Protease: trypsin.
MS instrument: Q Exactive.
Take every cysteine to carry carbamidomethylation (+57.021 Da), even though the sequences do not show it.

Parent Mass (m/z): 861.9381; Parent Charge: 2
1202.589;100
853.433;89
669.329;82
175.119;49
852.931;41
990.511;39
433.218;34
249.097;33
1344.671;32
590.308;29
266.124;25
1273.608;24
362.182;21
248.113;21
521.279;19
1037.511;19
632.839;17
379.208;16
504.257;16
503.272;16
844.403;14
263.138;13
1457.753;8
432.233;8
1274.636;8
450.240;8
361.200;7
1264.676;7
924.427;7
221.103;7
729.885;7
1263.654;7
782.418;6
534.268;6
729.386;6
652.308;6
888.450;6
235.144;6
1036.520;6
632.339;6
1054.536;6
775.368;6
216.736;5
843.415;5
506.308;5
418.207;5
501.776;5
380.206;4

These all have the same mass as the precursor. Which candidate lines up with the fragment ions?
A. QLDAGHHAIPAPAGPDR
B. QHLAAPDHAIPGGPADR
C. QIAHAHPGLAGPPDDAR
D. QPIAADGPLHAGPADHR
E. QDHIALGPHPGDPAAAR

QHLAAPDHAIPGGPADR, candidate B.

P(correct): 99%
Fragment ions:
175.12  y1
248.11  b2-H2O
249.10  b2-NH3
266.12  b2
361.20  b3-H2O
362.18  b3-NH3
379.21  b3
432.23  b4-H2O
433.22  b4-NH3
450.24  b4
503.27  b5-H2O
504.26  b5-NH3
521.28  b5
534.27  internal-PDHAI
652.31  y7-NH3
669.33  y7
729.39  y15++
729.89  y15++ M+1
782.42  y8
852.93  precursor-H2O++
853.43  precursor-NH3++
924.43  b9-NH3
990.51  y10
1036.52  b10-H2O
1037.51  b10-NH3
1054.54  b10
1202.59  y12
1273.61  y13
1344.67  y14
1457.75  y15